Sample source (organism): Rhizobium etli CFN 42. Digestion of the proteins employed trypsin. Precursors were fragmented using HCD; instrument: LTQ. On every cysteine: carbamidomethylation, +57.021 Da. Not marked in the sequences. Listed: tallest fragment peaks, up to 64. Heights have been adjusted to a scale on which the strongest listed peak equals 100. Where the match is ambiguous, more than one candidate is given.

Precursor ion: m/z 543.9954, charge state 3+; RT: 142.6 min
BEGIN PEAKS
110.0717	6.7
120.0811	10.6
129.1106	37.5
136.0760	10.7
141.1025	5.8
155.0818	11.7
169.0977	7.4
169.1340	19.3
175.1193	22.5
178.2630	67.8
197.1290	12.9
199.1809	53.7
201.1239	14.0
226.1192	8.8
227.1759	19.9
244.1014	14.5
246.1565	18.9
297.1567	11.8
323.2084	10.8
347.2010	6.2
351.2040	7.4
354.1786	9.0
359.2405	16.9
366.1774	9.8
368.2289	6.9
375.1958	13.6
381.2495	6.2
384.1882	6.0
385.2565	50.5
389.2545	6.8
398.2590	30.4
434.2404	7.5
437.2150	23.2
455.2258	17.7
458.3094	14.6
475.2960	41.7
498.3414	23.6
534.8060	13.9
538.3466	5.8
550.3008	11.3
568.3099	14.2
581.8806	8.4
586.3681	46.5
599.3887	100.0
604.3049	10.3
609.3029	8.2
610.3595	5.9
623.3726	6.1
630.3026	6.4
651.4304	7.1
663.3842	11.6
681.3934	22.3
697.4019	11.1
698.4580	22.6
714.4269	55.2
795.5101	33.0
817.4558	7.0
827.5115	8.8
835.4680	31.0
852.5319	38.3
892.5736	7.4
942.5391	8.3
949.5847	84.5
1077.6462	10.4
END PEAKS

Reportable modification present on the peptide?
None.

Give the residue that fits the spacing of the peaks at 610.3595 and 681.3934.
The match is alanine (A): gap 71.0339, residue mass 71.0371.

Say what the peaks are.
141.1025,int. PA-CO
155.0818,int. GP
169.0977,int. PA
169.1340,int. PV-CO
175.1193,y1+
197.1290,int. PV
199.1809,a2+
201.1239,int. VT
226.1192,int. GPA
227.1759,b2+
297.1567,int. PAGA
351.2040,int. PGPV
368.2289,y3-NH3+
385.2565,y3+
389.2545,y7-H2O++
398.2590,y7++
475.2960,y9++
498.3414,y4+
599.3887,y5+
610.3595,b7+
623.3726,y13++
663.3842,b8-H2O+
681.3934,b8+
698.4580,y6+
795.5101,y7+
817.4558,b10-H2O+
835.4680,b10+
852.5319,y8+
949.5847,y9+
1077.6462,y11+

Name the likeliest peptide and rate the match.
{"LITGPAGAPGPVTLPIR": 0.99}

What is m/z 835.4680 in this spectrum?
The ion at m/z 835.4680 is b10+, corresponding to the first 10 residues (LITGPAGAPG), charge 1+.